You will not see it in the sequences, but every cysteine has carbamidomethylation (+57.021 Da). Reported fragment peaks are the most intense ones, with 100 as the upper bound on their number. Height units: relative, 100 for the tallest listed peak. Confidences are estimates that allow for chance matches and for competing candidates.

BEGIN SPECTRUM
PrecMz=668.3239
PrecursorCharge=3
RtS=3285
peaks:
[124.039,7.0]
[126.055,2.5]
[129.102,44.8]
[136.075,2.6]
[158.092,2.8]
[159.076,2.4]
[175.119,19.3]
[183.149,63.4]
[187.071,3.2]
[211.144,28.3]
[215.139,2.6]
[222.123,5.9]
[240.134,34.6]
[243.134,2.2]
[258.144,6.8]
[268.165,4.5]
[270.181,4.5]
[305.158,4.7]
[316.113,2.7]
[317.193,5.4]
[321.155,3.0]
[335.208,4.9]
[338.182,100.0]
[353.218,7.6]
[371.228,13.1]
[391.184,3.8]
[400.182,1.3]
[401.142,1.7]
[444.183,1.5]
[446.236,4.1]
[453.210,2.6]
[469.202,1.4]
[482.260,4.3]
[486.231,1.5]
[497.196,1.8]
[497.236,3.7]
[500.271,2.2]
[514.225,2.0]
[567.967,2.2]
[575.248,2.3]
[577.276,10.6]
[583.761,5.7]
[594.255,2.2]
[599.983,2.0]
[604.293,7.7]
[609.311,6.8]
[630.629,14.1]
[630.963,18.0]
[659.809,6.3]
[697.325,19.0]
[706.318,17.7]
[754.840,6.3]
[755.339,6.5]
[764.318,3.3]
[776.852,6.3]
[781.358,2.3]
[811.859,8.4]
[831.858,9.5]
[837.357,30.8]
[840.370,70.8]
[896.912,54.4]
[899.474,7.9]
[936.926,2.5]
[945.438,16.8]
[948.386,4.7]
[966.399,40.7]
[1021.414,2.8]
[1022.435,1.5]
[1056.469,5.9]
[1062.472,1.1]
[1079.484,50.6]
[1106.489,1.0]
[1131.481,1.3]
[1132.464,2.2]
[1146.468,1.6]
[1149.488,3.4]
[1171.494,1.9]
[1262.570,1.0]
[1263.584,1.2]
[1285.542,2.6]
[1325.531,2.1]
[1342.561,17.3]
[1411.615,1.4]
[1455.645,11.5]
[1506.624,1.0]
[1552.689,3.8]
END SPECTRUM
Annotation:
- y1+ +R, 175.119
- y2+ +Y, 338.182
- y3+ +D, 453.210
- y4+ +R, 609.311
- y4++, 305.158
- y6+ +GD, 781.358
- y6++, 391.184
- y9++ +QQE, 583.761
- y11++ +NI, 697.325
- y12++ +D, 754.840
- y13++ +N, 811.859
- y14++ +G, 840.370
- y15++ +L, 896.912
- y16++ +P, 945.438
- y16+++, 630.629
- b2+ +IP, 211.144
- y1-NH3+, 158.092
- y2-NH3+, 321.155
- y9-NH3+, 1149.488
- y9-NH3++, 575.248
- y10-NH3+, 1262.570
- y14-NH3++, 831.858
- y16-NH3++, 936.926
- a2+, 183.149
- internal-EG-CO, 159.076
- internal-EG, 187.071
- internal-PLG, 268.165
- internal-LGND, 400.182
- internal-GNDN, 401.142
- internal-GDRD, 444.183
- internal-PLGND, 497.236
- immonium Y, 136.075
- y16+++ isotope, 630.963
- y12++ isotope, 755.339
- y10-NH3+ isotope, 1263.584
First choice: IPLGNDNIQQEGDRDYR [very high, 99%]
Modified residues: none
Monoisotopic mass: 2001.9504 Da
Intensity explained: 55%
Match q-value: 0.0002
Residues the ladder does not order: N7-I8, Q9-E11, G12-D13
Likely co-fragmented peptide: EKLEMEMEAAR/2 at m/z 668.81, with b2+ 258.144, y3+ 317.193, b3+ 371.228, y4+ 446.236, b4+ 500.271, y5+ 577.276, y6+ 706.318, y7+ 837.357, y8+ 966.399, y9+ 1079.484

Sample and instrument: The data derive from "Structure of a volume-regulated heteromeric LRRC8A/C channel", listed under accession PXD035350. Species in the dataset: Homo sapiens and Mus musculus. The peptides come from proteins digested with trypsin. The instrument was Orbitrap Exploris 480.